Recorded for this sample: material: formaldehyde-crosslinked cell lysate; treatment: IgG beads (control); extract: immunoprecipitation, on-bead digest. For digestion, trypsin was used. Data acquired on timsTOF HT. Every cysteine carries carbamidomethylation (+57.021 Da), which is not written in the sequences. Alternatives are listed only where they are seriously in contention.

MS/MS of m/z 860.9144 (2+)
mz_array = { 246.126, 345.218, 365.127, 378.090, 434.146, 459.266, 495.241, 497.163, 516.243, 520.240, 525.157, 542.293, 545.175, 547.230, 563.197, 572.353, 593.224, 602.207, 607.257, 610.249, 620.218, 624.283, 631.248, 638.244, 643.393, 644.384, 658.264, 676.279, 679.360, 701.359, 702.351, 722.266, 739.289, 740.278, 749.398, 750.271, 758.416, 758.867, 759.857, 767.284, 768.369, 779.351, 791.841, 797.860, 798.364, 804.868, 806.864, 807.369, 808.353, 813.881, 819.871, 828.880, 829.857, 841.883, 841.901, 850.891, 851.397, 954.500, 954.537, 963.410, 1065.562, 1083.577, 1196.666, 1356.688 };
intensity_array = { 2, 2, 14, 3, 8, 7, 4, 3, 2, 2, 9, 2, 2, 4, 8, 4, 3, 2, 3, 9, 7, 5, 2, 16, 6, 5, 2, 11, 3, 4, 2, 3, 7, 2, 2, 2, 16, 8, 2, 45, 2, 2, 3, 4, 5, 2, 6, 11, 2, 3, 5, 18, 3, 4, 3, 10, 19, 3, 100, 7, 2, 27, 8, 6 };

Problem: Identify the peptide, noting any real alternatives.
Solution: FGCCLEPVDALNVAR (confidence 0.99)

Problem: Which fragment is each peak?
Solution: y4 (459.266) | y5 (572.353) | y6 (643.393) | y7 (758.416) | y9 (954.537) | y10 (1083.577) | y10^2+ (542.293) | y11 (1196.666) | y12 (1356.688) | y13^2+ (758.867) | b3 (365.127) | b4 (525.157) | b5 (638.244) | b6 (767.284) | b8 (963.410) | y10-H2O (1065.562) | a4 (497.163) | a5 (610.249) | a6 (739.289) | internal-GCC (378.090) | internal-CCLE (563.197)

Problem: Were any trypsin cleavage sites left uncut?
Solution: None present.

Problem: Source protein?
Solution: 3-ketoacyl-CoA thiolase (NEF87_001581, A0ABY6HP46), residues 122 to 136.